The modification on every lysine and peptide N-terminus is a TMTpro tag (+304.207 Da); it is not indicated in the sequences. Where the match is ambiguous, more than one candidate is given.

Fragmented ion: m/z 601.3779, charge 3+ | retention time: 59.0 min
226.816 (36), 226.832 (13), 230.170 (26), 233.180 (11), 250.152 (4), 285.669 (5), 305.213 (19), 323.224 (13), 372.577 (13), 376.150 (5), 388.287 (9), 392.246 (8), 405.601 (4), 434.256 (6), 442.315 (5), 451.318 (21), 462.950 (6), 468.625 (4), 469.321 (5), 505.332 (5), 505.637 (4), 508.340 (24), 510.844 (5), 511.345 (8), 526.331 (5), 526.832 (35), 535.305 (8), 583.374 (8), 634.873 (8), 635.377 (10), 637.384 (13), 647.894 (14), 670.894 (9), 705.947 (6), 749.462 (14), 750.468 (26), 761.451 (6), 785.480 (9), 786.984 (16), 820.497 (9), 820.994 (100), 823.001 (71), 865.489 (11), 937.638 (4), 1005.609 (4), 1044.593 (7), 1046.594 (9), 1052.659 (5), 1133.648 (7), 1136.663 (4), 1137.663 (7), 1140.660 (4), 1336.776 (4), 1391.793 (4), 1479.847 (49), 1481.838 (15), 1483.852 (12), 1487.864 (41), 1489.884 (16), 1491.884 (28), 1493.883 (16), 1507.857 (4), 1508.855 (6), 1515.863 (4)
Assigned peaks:
y1 +K: 451.318
y2 +G: 508.340
y3 +E: 637.384
y4 +L: 750.468
y5 +D: 865.489
y7²⁺ +LK: 705.947
b1 +S: 392.246
b2 +L: 505.332
b3 +K: 937.638
b3²⁺: 469.321
b4 +D: 1052.659
b4²⁺: 526.832
b5²⁺ +L: 583.374
b6²⁺ +E: 647.894
intact tag: 305.213
Top candidate: SLKDLEGK (confidence 0.50); or SIKDLEGK (confidence 0.50)
I/L variants: identical fragment masses.
Measured neutral mass: 1801.112 Da

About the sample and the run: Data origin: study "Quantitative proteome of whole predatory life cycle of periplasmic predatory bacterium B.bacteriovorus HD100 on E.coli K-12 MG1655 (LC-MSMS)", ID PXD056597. Organism of origin: Bdellovibrio bacteriovorus HD100. Experimental condition: strain: HD100 and K-12 MG1655; material: cell pellet; genotype: wild type; medium: Ca/HEPES buffer. Peptides were generated by digestion with trypsin. Acquired on Orbitrap Fusion Lumos.